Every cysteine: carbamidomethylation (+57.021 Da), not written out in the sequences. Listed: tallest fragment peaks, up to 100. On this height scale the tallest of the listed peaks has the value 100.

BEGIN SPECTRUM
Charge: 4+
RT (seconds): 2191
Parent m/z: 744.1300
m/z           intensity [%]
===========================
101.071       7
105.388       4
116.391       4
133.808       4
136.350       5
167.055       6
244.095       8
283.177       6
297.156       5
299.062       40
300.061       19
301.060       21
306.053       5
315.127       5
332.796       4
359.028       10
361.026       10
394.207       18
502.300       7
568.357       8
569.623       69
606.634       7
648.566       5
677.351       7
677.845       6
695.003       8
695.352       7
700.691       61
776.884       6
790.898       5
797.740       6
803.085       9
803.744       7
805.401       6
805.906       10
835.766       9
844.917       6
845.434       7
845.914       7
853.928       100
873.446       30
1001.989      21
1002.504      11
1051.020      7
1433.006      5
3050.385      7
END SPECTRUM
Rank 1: GEGAGPPPPLPPAQPGAEGGGDRGLGDRPAPK at M+1, low, 60%; GEGAGPPPPLPPAQ(deam)PGAEGGGDRGLGDRPAPK, very low, 30%
A deamidated peptide is hard to tell from a heavier isotope of the unmodified one.
Precursor neutral mass: 2972.491 Da (M+1 peak)
Fragment matches (best match): 853.928 [y18++], 569.623 [y18+++], 700.691 [y22+++], 873.446 [b10], 1001.989 [y21++], 394.207 [int(PPAQ)], 805.906 [y17++ isotope], 803.085 [y25+++], 568.357 [y5], 244.095 [b3], 101.071 [Q immonium], 502.300 [int(PPPPL)], 805.401 [y17++], 844.917 [y18-H2O++], 776.884 [y16++], 297.156 [int(PAQ)], 315.127 [b4]

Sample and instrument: The sample under study is from Homo sapiens. Recorded for this sample: tag: TAP. Proteins were proteolysed with trypsin. Fragment ions were generated by HCD.